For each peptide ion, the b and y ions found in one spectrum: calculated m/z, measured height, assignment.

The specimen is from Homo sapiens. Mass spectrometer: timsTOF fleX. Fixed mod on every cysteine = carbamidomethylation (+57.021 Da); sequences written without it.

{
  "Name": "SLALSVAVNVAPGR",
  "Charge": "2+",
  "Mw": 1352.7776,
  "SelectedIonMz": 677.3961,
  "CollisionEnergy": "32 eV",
  "mz": [201.123,272.160,613.342,642.382,712.410,783.447,882.516,969.548,1025.599],
  "intensity": [79,100,21,31,73,48,21,41,27],
  "label": ["b(2)","b(3)","y(6)","b(7)","y(7)","y(8)","y(9)","y(10)","b(11)"]
}

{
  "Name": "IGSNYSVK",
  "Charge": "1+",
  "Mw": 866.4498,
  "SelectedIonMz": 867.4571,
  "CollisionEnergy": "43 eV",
  "mz": [333.213,496.277,622.283,721.352,754.373],
  "intensity": [100,61,39,79,42],
  "label": ["y(3)","y(4)","b(6)","b(7)","y(7)"]
}

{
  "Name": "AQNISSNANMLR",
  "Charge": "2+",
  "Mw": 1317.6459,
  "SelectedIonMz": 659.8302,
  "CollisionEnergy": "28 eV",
  "mz": [288.203,314.146,419.243,427.230,514.262,533.286,604.324,718.366,786.374,805.398,892.431,1005.515,1119.557],
  "intensity": [13,90,49,6,34,41,16,54,32,36,100,44,29],
  "label": ["y(2)","b(3)","y(3)","b(4)","b(5)","y(4)","y(5)","y(6)","b(8)","y(7)","y(8)","y(9)","y(10)"]
}

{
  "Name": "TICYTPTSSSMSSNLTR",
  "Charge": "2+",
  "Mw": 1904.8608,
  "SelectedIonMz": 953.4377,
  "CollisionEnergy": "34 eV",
  "mz": [375.170,538.233,639.281,677.358,808.398,837.381,895.430,924.413,982.462,1229.518,1267.595,1691.736],
  "intensity": [89,88,100,53,7,17,16,42,38,26,33,30],
  "label": ["b(3)","b(4)","b(5)","y(6)","y(7)","b(7)","y(8)","b(8)","y(9)","b(11)","y(12)","y(15)"]
}

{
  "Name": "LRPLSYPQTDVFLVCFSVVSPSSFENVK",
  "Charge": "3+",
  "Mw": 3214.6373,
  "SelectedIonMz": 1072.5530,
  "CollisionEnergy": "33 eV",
  "mz": [246.181,636.335,815.454,907.452,994.484,1062.053,1093.552,1111.588,1155.104,1279.653],
  "intensity": [76,100,76,62,32,91,74,68,76,44],
  "label": ["y(2)","y(5)","b(14)++","y(8)","y(9)","b(18)++","y(10)","b(19)++","b(20)++","y(12)"]
}

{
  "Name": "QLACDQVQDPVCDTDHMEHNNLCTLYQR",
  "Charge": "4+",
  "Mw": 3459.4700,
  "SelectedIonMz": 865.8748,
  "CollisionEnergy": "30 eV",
  "mz": [242.150,313.187,588.245,680.373,815.372,840.403,858.391,943.430,953.487,1181.573,1202.017,1259.531,1323.560],
  "intensity": [100,84,49,62,42,28,41,22,41,71,52,58,49],
  "label": ["b(2)","b(3)","b(5)","y(5)","b(7)","y(6)","y(13)++","b(8)","y(7)","y(9)","y(19)++","y(20)++","y(21)++"]
}

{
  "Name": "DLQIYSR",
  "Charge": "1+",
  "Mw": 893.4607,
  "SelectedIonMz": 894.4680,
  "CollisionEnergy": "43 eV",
  "mz": [357.177,425.214,470.261,720.356,779.441],
  "intensity": [39,100,52,95,62],
  "label": ["b(3)","y(3)","b(4)","b(6)","y(6)"]
}